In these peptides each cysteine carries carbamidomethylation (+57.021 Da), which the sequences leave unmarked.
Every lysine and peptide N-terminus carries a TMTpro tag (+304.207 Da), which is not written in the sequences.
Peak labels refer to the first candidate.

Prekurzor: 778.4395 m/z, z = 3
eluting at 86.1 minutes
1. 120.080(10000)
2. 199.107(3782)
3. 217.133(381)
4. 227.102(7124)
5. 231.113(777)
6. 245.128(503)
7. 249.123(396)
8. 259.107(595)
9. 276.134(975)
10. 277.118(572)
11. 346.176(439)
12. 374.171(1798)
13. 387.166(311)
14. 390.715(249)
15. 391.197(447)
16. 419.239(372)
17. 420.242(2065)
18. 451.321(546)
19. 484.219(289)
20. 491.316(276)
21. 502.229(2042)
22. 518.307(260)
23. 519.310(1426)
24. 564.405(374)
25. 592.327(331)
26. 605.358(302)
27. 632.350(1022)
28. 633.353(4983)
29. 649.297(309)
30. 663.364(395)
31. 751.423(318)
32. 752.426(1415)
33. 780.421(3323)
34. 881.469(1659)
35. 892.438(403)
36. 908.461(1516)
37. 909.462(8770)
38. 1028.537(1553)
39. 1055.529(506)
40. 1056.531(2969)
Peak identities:
m/z 120.080: Imm-F
m/z 451.321: y1
m/z 663.364: b4
m/z 564.405: y2
m/z 592.327: b3
Rank 1: SEAANGNLDFVLSFLK
Reliability: good, 90%
Alternatives: none
Molecular formula: C94[13C]14H171N21[15N]4O31; Monoisotopic mass: 2332.2924 Da; Error: +1.8 ppm; Share of listed intensity explained: 18%; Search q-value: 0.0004; Source protein: Leucine-rich PPR motif-containing protein, mitochondrial (LRPPRC, P42704); Residues the ladder does not order: S1-A3, N5-F14

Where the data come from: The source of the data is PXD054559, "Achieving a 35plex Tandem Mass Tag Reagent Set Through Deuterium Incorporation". The analysed material came from Homo sapiens. Conditions of this sample: material: cells. For digestion, trypsin was used. MS2 fragmentation method: HCD.